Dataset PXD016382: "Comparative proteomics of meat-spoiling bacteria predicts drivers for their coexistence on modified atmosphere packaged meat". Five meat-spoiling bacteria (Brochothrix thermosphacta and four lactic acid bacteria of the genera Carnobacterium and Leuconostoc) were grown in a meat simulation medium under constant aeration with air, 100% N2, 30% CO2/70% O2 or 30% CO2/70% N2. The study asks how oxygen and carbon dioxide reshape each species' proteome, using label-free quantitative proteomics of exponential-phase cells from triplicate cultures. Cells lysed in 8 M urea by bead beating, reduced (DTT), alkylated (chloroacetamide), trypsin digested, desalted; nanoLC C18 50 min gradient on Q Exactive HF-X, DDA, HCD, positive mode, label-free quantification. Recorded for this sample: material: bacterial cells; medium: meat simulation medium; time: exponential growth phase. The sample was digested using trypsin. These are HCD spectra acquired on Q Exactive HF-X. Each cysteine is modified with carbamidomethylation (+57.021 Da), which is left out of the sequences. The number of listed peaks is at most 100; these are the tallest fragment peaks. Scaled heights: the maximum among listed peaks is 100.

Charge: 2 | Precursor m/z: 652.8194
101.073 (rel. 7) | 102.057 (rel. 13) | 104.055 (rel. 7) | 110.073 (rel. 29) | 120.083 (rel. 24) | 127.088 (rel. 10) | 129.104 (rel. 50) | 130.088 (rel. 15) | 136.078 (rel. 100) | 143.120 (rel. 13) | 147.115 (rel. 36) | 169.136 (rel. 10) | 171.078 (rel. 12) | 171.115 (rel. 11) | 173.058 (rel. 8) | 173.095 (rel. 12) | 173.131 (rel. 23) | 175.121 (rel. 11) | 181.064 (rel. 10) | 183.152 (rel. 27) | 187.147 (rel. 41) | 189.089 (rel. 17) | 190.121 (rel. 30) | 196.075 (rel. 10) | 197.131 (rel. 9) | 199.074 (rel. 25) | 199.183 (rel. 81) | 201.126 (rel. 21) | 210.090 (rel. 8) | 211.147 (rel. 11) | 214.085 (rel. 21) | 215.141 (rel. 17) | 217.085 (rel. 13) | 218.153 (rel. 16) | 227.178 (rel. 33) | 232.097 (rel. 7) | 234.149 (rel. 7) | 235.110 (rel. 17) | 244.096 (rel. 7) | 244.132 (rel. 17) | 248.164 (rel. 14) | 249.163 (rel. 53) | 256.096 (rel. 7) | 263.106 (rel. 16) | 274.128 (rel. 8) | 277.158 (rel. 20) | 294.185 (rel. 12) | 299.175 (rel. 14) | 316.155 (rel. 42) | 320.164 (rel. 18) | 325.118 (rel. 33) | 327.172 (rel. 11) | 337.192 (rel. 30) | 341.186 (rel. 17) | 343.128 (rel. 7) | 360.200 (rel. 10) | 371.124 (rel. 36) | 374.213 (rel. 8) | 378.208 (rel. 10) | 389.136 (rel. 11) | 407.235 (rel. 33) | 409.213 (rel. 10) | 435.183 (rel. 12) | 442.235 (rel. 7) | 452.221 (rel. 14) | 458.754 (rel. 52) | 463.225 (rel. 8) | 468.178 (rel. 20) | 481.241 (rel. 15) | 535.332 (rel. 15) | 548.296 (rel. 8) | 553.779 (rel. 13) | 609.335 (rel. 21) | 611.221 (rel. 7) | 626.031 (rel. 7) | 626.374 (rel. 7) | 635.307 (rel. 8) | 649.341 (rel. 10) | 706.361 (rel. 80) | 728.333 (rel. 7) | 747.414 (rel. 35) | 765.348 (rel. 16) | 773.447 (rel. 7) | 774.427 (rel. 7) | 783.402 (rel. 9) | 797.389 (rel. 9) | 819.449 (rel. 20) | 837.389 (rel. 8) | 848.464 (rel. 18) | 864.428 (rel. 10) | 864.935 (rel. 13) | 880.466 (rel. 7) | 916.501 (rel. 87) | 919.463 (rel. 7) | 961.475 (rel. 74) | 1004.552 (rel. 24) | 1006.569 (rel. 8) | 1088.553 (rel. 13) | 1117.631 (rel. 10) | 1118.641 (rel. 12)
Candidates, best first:
  ESGDPLGTNWTK (confidence 0.99)
Modified residues: none | Chemical formula: C56H85N15O21 | Precursor mass error: +15.2 ppm | Bonds covered: 8 of 11 | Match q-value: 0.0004 | Protein match: MarR family transcriptional regulator (RAK27_02490, A0AAW9K268) | Taxon: Carnobacterium maltaromaticum | Neutral mass: 1303.624 Da | Order not fixed by the main ion series: E1-S2, G3-D4, N9-W10
Peak labels: a1 102.057, y1-H2O 129.104, y1-NH3 130.088, y1 147.115, a2 189.089, b2-H2O 199.074, b2 217.085, y2 248.164, b3-H2O 256.096, b4-H2O 371.124, b4 389.136, y8++ 458.754, b5-H2O 468.178, y4 548.296, y5 649.341, y6 706.361, y7 819.449, y8 916.501, y10 1088.553
Apparently also in the isolation window: GSSIPVWETDSK, charge 2, m/z 653.33; its peaks: b3 232.097, y2 234.149, b5 442.235, y6 765.348, y7 864.428, y8 961.475